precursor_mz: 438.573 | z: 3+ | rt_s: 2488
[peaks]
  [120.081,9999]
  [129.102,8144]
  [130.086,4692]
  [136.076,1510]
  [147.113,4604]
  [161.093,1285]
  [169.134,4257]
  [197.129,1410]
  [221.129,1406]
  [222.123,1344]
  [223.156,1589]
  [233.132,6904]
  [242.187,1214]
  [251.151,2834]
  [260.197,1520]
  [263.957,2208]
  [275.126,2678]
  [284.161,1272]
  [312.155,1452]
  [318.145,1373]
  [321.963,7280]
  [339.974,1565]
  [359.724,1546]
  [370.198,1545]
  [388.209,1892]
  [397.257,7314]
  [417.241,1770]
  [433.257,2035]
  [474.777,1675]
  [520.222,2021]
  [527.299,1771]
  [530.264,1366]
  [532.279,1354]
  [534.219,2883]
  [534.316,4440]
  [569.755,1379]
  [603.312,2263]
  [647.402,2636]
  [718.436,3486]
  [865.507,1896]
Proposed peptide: M[+15.9949]LSTFALHHLK
Estimated confidence: very strong, 99%
PTMs: oxidation on M1; Calculated mass: 1312.6962 Da; Matched intensity: 71%; Cleavages seen: 8 of 10; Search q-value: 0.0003; Protein's organism: Plasmodium berghei; Order not shown by the fragments: M1-L2, S3-T4
Annotated peaks: 120.08 F immonium; 129.10 y1-H2O; 130.09 y1-NH3; 147.11 y1; 197.13 b2-CH4SO; 223.16 int LH-CO; 233.13 a2; 242.19 y2-H2O; 251.15 int LH; 260.20 y2; 275.13 int HH; 284.16 b3-CH4SO; 359.72 y6++; 388.21 int LHH; 397.26 y3; 417.24 precursor-CH4SO+++; 433.26 y7++; 474.78 y8-H2O++; 527.30 y9++; 532.28 b5-CH4SO; 534.32 y4; 603.31 b6-CH4SO; 647.40 y5; 718.44 y6; 865.51 y7

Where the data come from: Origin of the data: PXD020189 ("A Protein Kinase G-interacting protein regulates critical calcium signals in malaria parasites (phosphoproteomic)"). The sample derives from Plasmodium berghei ANKA. Experimental condition: strain: ANKA. Cleaved with trypsin. Spectra were acquired on Orbitrap Fusion Lumos.